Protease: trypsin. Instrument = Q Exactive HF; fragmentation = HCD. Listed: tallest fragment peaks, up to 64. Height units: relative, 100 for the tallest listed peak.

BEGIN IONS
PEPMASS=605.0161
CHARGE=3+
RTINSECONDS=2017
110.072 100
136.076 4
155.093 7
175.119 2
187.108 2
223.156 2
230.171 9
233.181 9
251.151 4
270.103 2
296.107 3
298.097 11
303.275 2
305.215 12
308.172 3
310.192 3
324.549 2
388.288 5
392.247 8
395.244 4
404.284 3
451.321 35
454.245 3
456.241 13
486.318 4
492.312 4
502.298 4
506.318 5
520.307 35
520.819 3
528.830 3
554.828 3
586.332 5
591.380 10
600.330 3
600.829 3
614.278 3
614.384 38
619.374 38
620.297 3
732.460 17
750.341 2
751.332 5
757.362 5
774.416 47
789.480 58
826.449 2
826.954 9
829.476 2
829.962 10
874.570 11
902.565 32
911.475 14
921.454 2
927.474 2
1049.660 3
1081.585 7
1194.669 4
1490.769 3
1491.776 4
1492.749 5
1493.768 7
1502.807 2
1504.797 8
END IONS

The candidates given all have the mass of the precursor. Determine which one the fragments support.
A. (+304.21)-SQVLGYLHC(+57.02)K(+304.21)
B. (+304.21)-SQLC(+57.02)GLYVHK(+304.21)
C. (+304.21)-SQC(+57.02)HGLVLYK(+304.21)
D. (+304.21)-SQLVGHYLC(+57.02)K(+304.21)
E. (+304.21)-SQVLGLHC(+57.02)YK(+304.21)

(E)

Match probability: 99%
Peak annotations: 110.072 is imm(H), 136.076 is imm(Y), 223.156 is LH-CO internal, 251.151 is LH internal, 270.103 is HC(+57.02)-CO internal, 298.097 is HC(+57.02) internal, 305.215 is whole tag, 308.172 is GLH internal, 392.247 is b1, 451.321 is y1, 456.241 is y4(2+), 492.312 is a2, 502.298 is b2-H2O, 520.307 is b2, 591.380 is a3, 600.330 is b8(2+), 600.829 is b8(2+) 13C, 614.384 is y2, 619.374 is b3, 732.460 is b4, 774.416 is y3, 789.480 is b5, 874.570 is a6, 902.565 is b6, 911.475 is y4, 1081.585 is y6, 1194.669 is y7